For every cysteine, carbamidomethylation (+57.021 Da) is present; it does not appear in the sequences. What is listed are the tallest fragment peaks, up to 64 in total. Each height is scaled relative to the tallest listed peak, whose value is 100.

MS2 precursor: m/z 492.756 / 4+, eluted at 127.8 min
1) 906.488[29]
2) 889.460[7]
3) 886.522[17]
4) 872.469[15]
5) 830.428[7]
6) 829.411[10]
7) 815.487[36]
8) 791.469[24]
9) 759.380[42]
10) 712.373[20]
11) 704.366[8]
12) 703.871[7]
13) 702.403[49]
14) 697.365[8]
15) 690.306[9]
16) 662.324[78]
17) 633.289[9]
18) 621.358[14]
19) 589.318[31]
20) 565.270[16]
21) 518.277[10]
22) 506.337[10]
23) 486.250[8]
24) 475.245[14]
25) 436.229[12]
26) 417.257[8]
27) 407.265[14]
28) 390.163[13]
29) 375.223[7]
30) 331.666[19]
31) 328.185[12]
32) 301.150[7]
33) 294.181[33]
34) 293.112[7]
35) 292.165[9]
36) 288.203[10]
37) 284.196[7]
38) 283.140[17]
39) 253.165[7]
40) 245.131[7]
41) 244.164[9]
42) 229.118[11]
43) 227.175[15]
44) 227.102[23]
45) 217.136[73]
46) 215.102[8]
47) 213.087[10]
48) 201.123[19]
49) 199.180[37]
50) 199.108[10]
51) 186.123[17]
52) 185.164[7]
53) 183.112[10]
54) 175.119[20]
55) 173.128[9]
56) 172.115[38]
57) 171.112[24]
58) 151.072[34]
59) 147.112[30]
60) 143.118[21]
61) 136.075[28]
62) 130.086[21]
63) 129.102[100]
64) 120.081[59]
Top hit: MIDGKPEYKN(+0.98)GLDVLFK, probability 0.99
Mods: deamidation on N10
Bond coverage: 9 of 16
Species: Homo sapiens
Precursor neutral mass: 1966.995 Da
Peak labels: y1-H2O 129.102 | a2 217.136 | imm F 120.081 | y2 294.181 | y1 147.112 | y8 906.488 | imm Y 136.075 | y7 791.469 | y1-NH3 130.086 | y12^2 712.373 | y12^3 475.245 | y3 407.265 | y5 621.358 | internal PEY 390.163 | internal LDV 328.185 | y4 506.337 | b15-NH3^2 829.411 | internal PEYKN(+0.98) 633.289 | internal PEYKN(+0.98)G 690.306 | y12-NH3^2 M+1 704.366 | b2 245.131 | y8-NH3 889.460 | y12-NH3^2 703.871 | internal DGK 301.150

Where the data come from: Sampled organism(s): Homo sapiens. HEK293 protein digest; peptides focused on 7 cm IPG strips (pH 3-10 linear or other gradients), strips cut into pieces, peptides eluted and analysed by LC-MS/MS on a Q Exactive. The protease used was trypsin. The fragmentation method was HCD.